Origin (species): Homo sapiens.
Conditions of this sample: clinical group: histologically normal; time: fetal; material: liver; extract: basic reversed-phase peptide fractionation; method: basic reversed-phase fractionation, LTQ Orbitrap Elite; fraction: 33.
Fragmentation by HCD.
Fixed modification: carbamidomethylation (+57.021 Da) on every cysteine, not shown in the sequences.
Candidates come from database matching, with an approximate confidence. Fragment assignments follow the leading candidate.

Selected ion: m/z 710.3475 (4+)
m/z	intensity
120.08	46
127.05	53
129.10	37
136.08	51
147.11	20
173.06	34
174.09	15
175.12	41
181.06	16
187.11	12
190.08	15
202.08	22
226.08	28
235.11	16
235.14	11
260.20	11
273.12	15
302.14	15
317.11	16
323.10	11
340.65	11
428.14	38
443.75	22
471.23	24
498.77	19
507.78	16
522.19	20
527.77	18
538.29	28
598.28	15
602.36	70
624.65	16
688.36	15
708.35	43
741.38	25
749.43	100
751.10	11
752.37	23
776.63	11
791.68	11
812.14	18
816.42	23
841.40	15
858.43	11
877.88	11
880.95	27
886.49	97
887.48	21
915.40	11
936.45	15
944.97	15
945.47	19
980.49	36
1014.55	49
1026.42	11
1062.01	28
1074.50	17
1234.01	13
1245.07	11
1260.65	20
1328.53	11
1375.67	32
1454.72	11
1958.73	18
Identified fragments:
175.12 y1 +R
602.36 y5
749.43 y6 +F
886.49 y7 +H
443.75 y7^2
1014.55 y8 +Q
507.78 y8^2
688.36 y11^2 +DFV
816.42 y13^2 +KQ
880.95 y14^2 +E
944.97 y15^2 +Q
708.35 y17^3 +YA
741.38 y18^3 +V
173.06 b2 +GD
498.77 y8-H2O^2
273.12 a3
174.09 internal NS-CO
202.08 internal NS
235.11 internal YA
302.14 internal SDV
317.11 internal NSD
120.08 Imm-F
136.08 Imm-Y
945.47 y15^2 iso1
Proposed peptides:
1. GDQNSDVYAQEKQDFVQHFSQIVR, 0.99
Modified residues: none
Formula: C123H184N36O42
Theoretical neutral mass: 2837.3369 Da
Matched intensity: 52%
Source protein: Farnesyl pyrophosphate synthase (FDPS, P14324)
Organism: Homo sapiens
Observed mass: 2837.361 Da